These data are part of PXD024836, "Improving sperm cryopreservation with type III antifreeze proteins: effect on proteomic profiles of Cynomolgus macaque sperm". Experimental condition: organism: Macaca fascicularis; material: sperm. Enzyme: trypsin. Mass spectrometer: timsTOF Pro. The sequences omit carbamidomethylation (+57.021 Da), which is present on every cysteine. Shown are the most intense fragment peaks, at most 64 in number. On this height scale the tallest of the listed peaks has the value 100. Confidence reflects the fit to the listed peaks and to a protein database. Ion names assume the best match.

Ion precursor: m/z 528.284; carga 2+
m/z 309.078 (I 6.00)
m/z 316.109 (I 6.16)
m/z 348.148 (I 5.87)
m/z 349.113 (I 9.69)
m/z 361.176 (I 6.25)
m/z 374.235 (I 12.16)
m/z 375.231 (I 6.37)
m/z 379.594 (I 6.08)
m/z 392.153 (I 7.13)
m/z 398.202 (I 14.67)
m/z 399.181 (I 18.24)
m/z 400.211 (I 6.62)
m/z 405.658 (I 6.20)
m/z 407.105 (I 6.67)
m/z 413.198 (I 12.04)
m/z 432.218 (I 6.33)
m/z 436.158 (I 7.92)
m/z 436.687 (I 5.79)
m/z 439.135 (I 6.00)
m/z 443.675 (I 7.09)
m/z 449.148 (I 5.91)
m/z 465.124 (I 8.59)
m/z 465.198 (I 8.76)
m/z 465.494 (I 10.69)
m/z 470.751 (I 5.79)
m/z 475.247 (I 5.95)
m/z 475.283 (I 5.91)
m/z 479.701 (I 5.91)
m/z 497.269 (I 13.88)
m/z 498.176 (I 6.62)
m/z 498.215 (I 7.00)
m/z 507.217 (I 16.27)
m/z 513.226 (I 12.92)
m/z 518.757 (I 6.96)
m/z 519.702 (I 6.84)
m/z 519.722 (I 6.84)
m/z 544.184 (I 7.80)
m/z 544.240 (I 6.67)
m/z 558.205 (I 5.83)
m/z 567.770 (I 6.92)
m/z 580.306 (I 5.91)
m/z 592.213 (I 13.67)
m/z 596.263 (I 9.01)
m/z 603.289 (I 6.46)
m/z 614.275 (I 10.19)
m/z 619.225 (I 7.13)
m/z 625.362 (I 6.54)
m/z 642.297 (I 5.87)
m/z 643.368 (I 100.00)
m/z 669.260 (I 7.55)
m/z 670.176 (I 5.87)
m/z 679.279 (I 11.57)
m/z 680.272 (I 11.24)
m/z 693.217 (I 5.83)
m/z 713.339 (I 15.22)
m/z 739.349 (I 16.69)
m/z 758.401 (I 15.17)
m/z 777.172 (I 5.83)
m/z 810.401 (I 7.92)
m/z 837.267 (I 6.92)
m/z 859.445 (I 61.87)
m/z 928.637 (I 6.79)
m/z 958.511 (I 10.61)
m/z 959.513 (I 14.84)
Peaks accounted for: 374.235 y4 | 398.202 int. PATGA | 413.198 b4 | 470.751 y10-18(2+) | 475.283 y5 | 497.269 int. PATGAV | 625.362 y7-18 | 643.368 y7 | 739.349 b8 | 758.401 y8 | 810.401 b9 | 859.445 y9 | 958.511 y10
Assignment: PVTDPATGAVK
Estimated confidence: confident, 99%
Modifications: none
Formula: C46H78N12O16
Theoretical neutral mass: 1054.5659 Da
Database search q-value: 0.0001
Observed mass: 1054.553 Da
Residues the ladder does not order: P5-A6, V10-K11